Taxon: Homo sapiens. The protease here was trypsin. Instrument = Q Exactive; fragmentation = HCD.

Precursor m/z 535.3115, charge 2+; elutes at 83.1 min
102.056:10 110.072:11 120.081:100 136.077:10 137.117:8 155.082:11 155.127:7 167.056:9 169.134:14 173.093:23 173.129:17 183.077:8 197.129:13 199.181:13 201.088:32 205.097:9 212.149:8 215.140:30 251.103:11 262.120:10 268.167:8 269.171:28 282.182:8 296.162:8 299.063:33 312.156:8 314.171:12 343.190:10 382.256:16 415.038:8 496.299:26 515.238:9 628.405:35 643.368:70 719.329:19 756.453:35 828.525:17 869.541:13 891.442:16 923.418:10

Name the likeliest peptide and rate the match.
EALLFNLGGK[Label:13C(6)15N(2)] 99%

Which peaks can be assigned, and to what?
a1 102.056, imm. F 120.081, y1-H2O 137.117, y1 155.127, a2 173.093, b2-H2O 183.077, b2 201.088, y2 212.149, FN internal 262.120, y3 269.171, b3-H2O 296.162, b3 314.171, y4 382.256, y5 496.299, y6 643.368, y7 756.453, y8 869.541

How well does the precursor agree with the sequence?
Compared with the calculated m/z (535.3102), the error amounts to +2.4 ppm.